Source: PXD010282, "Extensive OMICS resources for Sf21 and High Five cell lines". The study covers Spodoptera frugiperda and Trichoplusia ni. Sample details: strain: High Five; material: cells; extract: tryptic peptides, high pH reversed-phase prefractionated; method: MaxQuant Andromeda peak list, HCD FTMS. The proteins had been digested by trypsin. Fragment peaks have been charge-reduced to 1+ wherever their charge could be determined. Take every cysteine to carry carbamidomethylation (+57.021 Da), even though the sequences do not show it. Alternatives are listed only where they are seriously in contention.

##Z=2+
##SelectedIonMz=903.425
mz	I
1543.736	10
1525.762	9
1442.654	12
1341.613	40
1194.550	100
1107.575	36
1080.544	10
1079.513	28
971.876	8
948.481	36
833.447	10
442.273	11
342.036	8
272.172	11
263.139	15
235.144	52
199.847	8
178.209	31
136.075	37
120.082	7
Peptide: YVTTFN(deam)MDEYVGLPR
Confidence in the match: almost certain
Close rivals: none found
PTMs: deamidation on N6; Elemental formula: C82H120N18O26S; Calculated monoisotopic mass: 1804.8342 Da; Share of listed intensity explained: 77%; Neutral mass: 1804.835 Da; Order taken from the database: Y1-V2, E9-V11, G12-L13, P14-R15
Peaks accounted for:
* 120.082 = imm F
* 136.075 = imm Y
* 235.144 = a2
* 263.139 = b2
* 272.172 = y2
* 442.273 = y4
* 833.447 = y7
* 948.481 = y8
* 1079.513 = y9
* 1194.550 = y10
* 1341.613 = y11
* 1442.654 = y12
* 1543.736 = y13